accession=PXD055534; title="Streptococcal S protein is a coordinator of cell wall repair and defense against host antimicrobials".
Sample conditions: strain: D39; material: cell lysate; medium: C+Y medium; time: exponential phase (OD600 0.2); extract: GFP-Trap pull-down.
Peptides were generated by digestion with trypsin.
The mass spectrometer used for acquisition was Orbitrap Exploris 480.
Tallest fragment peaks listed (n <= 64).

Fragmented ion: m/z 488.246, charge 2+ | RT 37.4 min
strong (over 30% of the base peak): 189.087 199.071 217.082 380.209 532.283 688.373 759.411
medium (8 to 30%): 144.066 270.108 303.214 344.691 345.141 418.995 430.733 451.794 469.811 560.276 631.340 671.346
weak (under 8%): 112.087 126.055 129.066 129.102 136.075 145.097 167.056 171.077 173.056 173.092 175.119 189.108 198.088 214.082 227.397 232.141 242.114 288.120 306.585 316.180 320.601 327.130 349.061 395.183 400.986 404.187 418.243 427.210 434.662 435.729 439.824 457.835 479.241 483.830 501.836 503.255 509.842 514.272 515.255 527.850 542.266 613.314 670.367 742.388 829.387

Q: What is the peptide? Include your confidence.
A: DTAGVNDRK
Confidence in the match: 0.99

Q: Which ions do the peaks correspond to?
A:
y6: 688.373
y7: 759.411
a2: 189.087
b2-H2O: 199.071
y4: 532.283
y7 2+: 380.209
b2: 217.082
b3-H2O: 270.108
y2: 303.214
y6 2+: 344.691
y8 2+: 430.733
b4: 345.141
y6-NH3: 671.346
y3: 418.243
parent-H2O 2+: 479.241
y1-H2O: 129.102
internal TA-CO: 145.097
y4-NH3: 515.255
y5 2+: 316.180
y7-NH3: 742.388
internal TA: 173.092
Imm-R-NH3: 112.087
internal AG: 129.066
y6-H2O: 670.367
b3: 288.120
b8: 829.387
b4-H2O: 327.130
y4-H2O: 514.272

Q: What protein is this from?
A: Small ribosomal subunit protein uS12 (rpsL, Q04MH9), residues 116 to 124.

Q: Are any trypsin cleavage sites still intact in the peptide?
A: Count: 1. Location: after R8.